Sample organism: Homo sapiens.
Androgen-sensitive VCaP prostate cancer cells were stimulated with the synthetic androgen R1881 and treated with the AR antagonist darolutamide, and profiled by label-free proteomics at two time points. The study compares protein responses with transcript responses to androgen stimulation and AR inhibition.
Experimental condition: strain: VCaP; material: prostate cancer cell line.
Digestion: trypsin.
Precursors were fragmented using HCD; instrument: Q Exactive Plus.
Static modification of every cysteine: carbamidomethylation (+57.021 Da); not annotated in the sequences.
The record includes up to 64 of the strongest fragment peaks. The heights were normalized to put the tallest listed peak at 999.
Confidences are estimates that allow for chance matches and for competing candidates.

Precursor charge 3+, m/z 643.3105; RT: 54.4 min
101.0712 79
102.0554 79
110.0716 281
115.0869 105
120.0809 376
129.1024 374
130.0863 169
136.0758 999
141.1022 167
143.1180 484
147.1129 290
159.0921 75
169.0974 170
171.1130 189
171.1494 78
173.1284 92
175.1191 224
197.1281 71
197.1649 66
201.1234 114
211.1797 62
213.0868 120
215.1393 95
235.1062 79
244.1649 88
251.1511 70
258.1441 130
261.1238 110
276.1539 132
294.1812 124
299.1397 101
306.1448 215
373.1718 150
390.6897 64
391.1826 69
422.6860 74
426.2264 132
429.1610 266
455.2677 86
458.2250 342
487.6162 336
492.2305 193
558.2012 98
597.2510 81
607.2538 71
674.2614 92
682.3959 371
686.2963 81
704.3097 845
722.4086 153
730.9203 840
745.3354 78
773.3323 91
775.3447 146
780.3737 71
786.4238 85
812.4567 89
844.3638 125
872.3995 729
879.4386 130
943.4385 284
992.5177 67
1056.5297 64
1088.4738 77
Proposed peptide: GLM[+15.9949]ELHM[+15.9949]VLPAPDTDEK
Reliability: 99%
Mods: oxidation on M3 and oxidation on M7 | Molecular formula: C82H134N20O29S2 | Bond coverage: 11 of 16 | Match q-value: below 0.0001 | Protein: Stalled ribosome sensor GCN1 (GCN1, Q92616) | Location: 1105-1121 | Protein's organism: Homo sapiens | Order not fixed by the main ion series: G1-L2, M3-M7
Peak annotations: 102.0554: imm. E; 110.0716: imm. H; 129.1024: y1-H2O; 130.0863: y1-NH3; 143.1180: a2; 147.1129: y1; 171.1130: b2; 258.1441: y2-H2O; 276.1539: y2; 373.1718: y3-H2O; 391.1826: y3; 422.6860: b7(2+); 429.1610: PDTD internal; 492.2305: y4; 558.2012: PDTDE internal; 597.2510: PAPDTD internal; 607.2538: y5; 686.2963: y6-H2O; 704.3097: y6; 775.3447: y7; 780.3737: b7-CH4SO; 844.3638: b7; 872.3995: y8; 879.4386: b8-CH4SO; 943.4385: b8; 992.5177: b9-CH4SO; 1056.5297: b9